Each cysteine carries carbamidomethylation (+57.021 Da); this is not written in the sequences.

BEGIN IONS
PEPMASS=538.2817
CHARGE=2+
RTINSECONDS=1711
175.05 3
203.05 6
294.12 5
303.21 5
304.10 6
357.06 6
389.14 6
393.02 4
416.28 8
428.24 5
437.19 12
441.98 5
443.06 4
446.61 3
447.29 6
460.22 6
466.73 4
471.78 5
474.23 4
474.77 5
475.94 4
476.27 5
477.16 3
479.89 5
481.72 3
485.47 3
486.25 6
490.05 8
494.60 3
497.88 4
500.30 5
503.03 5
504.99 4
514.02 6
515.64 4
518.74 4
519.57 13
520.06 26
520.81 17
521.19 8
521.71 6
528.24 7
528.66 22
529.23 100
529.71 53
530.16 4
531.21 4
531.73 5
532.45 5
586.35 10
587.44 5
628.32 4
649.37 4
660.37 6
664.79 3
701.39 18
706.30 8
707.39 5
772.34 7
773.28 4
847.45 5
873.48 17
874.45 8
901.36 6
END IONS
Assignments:
| m/z | ion |
|---|---|
| 175.05 | y1 +R |
| 303.21 | y2 +Q |
| 416.28 | y3 +L |
| 701.39 | y6 +TSP |
| 476.27 | b4 |
| 660.37 | b6 +SP |
| 901.36 | b8 +LQ |
| 873.48 | a8 |
| 529.23 | p-H2O^2 |
Proposed peptides: {"TLCTSPLQR": 0.60, "anything else": 0.40}

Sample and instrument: This sample is of Mus musculus origin. Experimental condition: material: retina. Enzyme used for proteolysis: trypsin. Which instrument and fragmentation? Orbitrap Eclipse and CID. The fragment scans are low resolution (about ±0.5 m/z).